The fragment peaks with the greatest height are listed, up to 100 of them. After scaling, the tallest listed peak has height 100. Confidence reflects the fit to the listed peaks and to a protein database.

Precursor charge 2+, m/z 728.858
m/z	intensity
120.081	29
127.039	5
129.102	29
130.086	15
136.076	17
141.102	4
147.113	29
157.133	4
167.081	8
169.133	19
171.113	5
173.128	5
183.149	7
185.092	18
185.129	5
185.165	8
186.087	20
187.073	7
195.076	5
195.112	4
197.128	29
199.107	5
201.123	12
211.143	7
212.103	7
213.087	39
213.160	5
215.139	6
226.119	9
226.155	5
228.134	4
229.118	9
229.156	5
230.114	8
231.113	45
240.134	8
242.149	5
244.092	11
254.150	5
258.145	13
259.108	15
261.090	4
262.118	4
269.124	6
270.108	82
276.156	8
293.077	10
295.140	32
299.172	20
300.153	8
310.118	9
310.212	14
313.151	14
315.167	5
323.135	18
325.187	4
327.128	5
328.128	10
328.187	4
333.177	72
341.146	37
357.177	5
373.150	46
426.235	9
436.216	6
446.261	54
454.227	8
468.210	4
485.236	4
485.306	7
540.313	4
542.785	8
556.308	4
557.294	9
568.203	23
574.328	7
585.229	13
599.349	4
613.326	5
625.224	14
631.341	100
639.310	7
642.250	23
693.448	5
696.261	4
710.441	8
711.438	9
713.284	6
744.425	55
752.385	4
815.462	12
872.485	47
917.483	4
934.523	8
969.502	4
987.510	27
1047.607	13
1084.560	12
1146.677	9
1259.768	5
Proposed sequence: [Gln->pyro-Glu]-QFNPDGAIGQIGEK, confident, 99%
Chemical formula: C64H97N17O22
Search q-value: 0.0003
Neutral mass: 1455.701 Da
Order not shown by the fragments: Q1-F2, G9-Q10
Ion assignments:
120.081 Imm-F
129.102 y1-H2O
130.086 y1-NH3
147.113 y1
157.133 internal AI-CO
171.113 internal IG
185.092 internal PD-CO
185.129 internal AI
186.087 internal GQ
187.073 internal GE
212.103 internal NP
213.087 internal PD
231.113 a2
242.149 internal QI
244.092 internal DGA
258.145 y2-H2O
259.108 b2
262.118 internal FN
270.108 internal PDG
276.156 y2
299.172 internal IGQ
300.153 internal IGE
315.167 y3-H2O
327.128 internal NPD
333.177 y3
341.146 internal PDGA
357.177 internal DGAI
373.150 b3
446.261 y4
454.227 internal PDGAI
542.785 y11^2
556.308 y5-H2O
557.294 y5-NH3
568.203 b5-NH3
585.229 b5
613.326 y6-H2O
625.224 b6-NH3
631.341 y6
642.250 b6
696.261 b7-NH3
713.284 b7
744.425 y7
815.462 y8
872.485 y9
969.502 y10-H2O
987.510 y10
1084.560 y11

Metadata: Experimental condition: organism: Alternaria alternata; material: resting conidia. enzyme=trypsin. Spectrometer: Q Exactive.